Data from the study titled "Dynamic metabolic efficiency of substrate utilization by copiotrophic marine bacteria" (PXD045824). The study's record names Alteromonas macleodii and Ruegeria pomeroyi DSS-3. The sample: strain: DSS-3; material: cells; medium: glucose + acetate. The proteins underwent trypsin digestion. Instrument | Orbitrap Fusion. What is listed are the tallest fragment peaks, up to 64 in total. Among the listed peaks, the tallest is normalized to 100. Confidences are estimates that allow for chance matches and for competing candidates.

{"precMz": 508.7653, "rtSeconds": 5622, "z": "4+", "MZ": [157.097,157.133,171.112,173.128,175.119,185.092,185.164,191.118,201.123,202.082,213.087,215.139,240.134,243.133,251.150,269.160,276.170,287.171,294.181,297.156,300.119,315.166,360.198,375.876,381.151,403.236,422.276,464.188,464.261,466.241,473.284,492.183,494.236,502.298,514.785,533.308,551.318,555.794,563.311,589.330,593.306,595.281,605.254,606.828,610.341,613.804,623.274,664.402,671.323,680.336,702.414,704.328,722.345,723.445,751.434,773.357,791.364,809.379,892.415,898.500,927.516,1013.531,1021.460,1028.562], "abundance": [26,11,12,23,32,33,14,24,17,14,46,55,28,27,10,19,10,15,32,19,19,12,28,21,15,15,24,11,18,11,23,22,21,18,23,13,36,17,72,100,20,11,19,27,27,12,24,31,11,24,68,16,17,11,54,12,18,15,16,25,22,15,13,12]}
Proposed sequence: IEGDAHLVSPDFSLEKFK (0.99)
Formula: C93H142N22O29
Share of listed intensity explained: 28%
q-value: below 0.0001
Stretches of unproven order: I1-E2, G3-H6, L7-S9, F17-K18
Interpreted peaks:
m/z 294.181: y2
m/z 422.276: y3
m/z 551.318: y4
m/z 664.402: y5
m/z 751.434: y6
m/z 251.150: y6+++
m/z 898.500: y7
m/z 1013.531: y8
m/z 555.794: y9++
m/z 243.133: b2
m/z 623.274: b6
m/z 276.170: y2-H2O
m/z 533.308: y4-H2O
m/z 215.139: a2
m/z 595.281: a6
m/z 300.119: internal SPD
m/z 381.151: internal GDAH